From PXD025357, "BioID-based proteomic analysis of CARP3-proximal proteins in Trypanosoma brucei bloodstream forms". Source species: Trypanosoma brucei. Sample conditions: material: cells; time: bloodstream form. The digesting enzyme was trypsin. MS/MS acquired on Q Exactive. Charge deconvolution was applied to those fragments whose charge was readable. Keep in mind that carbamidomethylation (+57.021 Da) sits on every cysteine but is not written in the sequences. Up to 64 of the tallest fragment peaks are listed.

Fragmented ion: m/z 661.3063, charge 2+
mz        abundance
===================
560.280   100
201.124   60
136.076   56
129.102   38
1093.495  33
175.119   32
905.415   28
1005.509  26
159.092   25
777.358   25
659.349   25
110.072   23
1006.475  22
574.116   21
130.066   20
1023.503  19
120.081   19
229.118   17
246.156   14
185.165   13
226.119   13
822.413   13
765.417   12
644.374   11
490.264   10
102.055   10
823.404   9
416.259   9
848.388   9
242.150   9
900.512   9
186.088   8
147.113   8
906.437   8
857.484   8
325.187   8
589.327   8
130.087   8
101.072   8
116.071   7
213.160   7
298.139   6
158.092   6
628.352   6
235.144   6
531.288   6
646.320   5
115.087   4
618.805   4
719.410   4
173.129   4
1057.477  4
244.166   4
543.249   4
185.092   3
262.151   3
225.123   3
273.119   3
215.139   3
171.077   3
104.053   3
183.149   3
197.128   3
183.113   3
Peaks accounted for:
m/z 175.119: y1 +R
m/z 416.259: y3 +LQ
m/z 531.288: y4 +D
m/z 646.320: y5 +D
m/z 777.358: y6 +M
m/z 848.388: y7 +A
m/z 905.415: y8 +G
m/z 1006.475: y9 +T
m/z 1093.495: y10 +S
m/z 229.118: b2 +DI
m/z 158.092: y1-NH3
m/z 298.139: b3-H2O
m/z 201.124: a2
m/z 101.072: immonium Q
m/z 104.053: immonium M
Peptide matches:
1) DISTGAMDDLQR, 99%
PTMs: none; Chemical formula: C52H88N16O22S; Precursor error: +0.1 ppm; Cleavages seen: 9 of 11; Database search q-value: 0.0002; Protein: Metalloprotease, putative (Tb11.01.6360, Q381W2); Protein positions: 563-574; Order not fixed by the main ion series: D1-I2, L10-Q11